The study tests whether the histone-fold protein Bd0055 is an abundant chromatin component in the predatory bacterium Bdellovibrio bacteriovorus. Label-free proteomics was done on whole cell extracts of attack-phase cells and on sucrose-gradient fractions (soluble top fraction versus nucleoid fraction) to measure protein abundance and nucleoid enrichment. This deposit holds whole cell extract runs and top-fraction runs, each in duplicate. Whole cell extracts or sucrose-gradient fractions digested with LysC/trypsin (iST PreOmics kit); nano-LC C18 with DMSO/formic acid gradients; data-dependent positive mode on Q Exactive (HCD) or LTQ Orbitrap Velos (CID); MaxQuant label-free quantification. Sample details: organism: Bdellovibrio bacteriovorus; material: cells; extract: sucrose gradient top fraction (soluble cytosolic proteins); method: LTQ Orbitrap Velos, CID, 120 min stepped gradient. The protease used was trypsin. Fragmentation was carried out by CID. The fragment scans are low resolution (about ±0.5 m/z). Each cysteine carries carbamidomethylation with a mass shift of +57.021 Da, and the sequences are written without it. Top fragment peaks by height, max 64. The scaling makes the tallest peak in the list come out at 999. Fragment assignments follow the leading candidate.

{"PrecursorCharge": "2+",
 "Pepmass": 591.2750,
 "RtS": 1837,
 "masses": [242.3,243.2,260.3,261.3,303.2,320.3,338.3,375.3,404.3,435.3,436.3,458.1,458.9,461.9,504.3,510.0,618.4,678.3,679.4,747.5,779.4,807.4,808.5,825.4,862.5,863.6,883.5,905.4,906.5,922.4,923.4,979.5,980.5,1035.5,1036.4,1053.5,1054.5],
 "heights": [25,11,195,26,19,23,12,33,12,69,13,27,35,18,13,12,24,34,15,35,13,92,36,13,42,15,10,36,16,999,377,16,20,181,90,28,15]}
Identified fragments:
  242.3 y(2)-H2O
  260.3 y(2)
  303.2 b(2)-NH3
  320.3 b(2)
  375.3 y(3)
  435.3 b(3)
  436.3 b(3) M+1
  618.4 y(5)
  678.3 b(5)
  679.4 b(5) M+1
  747.5 y(6)
  807.4 b(6)
  808.5 b(6) M+1
  862.5 y(7)
  863.6 y(7) M+1
  905.4 b(7)-NH3
  906.5 b(7)-NH3 M+1
  922.4 b(7)
  923.4 b(7) M+1
  1035.5 b(8)
  1036.4 b(8) M+1
Top hit: YRDENEDLK 99%
Mods: none
Mass error: -0.5 ppm
Share of listed intensity explained: 89%
Cleavages seen: 7 of 8
Protein's organism: Bdellovibrio bacteriovorus
Neutral mass: 1180.535 Da